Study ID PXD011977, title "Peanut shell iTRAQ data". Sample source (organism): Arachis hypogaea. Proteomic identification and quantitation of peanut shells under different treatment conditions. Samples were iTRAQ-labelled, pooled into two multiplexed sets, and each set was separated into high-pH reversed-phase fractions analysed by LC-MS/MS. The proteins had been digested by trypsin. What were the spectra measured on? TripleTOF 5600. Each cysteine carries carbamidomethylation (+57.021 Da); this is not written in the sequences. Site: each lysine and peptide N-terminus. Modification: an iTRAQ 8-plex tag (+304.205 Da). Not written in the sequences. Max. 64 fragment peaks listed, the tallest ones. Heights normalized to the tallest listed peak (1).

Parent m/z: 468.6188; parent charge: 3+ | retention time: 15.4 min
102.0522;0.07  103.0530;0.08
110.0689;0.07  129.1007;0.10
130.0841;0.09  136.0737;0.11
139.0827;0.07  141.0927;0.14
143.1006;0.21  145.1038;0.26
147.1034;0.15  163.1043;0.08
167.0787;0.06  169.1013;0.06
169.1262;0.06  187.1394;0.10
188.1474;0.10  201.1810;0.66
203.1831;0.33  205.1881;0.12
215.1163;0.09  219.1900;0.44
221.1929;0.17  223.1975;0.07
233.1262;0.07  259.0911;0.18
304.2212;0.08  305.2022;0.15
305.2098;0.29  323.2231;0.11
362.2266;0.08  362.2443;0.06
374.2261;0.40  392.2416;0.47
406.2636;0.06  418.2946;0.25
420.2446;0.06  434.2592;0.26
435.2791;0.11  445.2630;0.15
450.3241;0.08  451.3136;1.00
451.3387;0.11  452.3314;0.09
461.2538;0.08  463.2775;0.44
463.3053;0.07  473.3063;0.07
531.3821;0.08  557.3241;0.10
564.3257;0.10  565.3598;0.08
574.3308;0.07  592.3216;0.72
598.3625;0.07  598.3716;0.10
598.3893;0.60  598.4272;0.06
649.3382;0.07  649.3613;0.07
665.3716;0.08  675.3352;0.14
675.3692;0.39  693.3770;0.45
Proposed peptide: SAETLFK, 0.99
PTMs: only the fixed ones | Formula: C50[13C]14H106N14[15N]2O18 | Theoretical neutral mass: 1402.8281 Da | Matched intensity: 41% | Bond coverage: 6 of 6 | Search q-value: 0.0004 | Observed mass: 1402.835 Da | Residues the ladder does not order: none
Fragment annotation: y1 (451.31) | b3 (592.32) | y2 (598.39) | b1 (392.24) | b4 (693.38) | b2 (463.28) | b4-H2O (675.37) | cleaved tag (305.21) | b2-H2O (445.26) | a2 (435.28) | a3 (564.33) | a4 (665.37)